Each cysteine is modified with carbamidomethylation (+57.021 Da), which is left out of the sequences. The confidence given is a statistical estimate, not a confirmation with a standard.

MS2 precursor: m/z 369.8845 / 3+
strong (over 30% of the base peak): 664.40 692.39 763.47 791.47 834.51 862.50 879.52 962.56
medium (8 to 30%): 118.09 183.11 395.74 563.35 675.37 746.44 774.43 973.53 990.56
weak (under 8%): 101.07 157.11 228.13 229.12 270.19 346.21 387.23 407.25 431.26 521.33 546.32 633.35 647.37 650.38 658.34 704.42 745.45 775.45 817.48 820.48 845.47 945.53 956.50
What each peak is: imm. Q (101.07), y1 (118.09), y2-H2O (228.13), y2-NH3 (229.12), b2 (270.19), b6-H2O²⁺ (387.23), b3 (407.25), b4-NH3 (546.32), b4 (563.35), a5 (664.40), b5-NH3 (675.37), b5 (692.39), a6 (763.47), b6-NH3 (774.43), b6 (791.47), b7-NH3 (845.47), b7 (862.50), a8 (962.56), b8-NH3 (973.53), b8 (990.56)
Ranking:
1. RLHREVAQV 99%
Monoisotopic mass: 1106.6309 Da
Precursor mass error: +0.7 ppm
Share of listed intensity explained: 67%
Cleavages seen: 7 of 8
Source protein: Golgin subfamily A member 3 (GOLGA3, Q08378)
Location: 903-911

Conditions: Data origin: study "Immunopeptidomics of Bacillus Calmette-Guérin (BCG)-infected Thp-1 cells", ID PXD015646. Sample details: organism: Homo sapiens infected with Mycobacterium bovis BCG; strain: THP-1; material: macrophage-like cells (PMA-differentiated); treatment: infection with BCG-GFP; extract: HLA class I-bound peptides (W6/32 immunoprecipitation); fraction: pooled odd HPLC fractions. A protease was not used on the sample before the peptides were measured. Instrument = Orbitrap Fusion Lumos.